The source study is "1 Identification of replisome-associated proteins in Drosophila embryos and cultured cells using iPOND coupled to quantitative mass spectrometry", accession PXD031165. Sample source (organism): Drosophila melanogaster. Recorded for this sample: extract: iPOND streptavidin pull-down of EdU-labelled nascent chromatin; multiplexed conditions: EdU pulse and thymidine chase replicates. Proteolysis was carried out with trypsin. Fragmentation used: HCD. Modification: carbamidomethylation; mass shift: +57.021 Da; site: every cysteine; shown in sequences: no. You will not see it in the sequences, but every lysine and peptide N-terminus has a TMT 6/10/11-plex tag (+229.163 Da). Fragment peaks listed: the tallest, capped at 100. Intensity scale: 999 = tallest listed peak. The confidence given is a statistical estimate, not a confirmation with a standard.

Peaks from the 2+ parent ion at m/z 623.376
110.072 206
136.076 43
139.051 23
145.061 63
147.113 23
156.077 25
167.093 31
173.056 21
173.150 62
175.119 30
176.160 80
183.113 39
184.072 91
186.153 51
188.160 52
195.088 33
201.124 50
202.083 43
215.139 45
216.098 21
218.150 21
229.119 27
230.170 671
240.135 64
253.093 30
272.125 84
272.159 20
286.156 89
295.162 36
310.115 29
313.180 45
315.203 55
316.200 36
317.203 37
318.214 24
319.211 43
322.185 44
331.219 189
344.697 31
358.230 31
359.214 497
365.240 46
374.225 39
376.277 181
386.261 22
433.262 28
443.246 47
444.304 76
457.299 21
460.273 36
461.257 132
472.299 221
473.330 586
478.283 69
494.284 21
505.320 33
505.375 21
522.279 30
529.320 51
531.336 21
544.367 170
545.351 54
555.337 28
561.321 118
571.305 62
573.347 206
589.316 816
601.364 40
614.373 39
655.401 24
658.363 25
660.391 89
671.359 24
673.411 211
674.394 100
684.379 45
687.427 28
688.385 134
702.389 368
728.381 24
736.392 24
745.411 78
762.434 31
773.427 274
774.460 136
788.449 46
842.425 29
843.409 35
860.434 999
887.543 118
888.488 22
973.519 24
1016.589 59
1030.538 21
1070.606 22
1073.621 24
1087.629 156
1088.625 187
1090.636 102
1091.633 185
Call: ELTEAPK (prob. 0.99)
Theoretical neutral mass: 1244.7382 Da
Backbone bonds with an ion: 6 of 6
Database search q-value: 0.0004
Observed mass: 1244.737 Da
Order taken from the database: none
Assigned peaks: [(230.170, "cleaved tag"), (473.330, "y2"), (359.214, "b1"), (702.389, "b4"), (773.427, "b5"), (472.299, "b2"), (673.411, "y4"), (573.347, "b3"), (331.219, "a1"), (376.277, "y1"), (544.367, "y3"), (774.460, "y5"), (887.543, "y6"), (674.394, "a4"), (444.304, "a2"), (545.351, "a3"), (684.379, "b4-H2O"), (614.373, "precursor-H2O++"), (555.337, "b3-H2O"), (655.401, "y4-H2O")]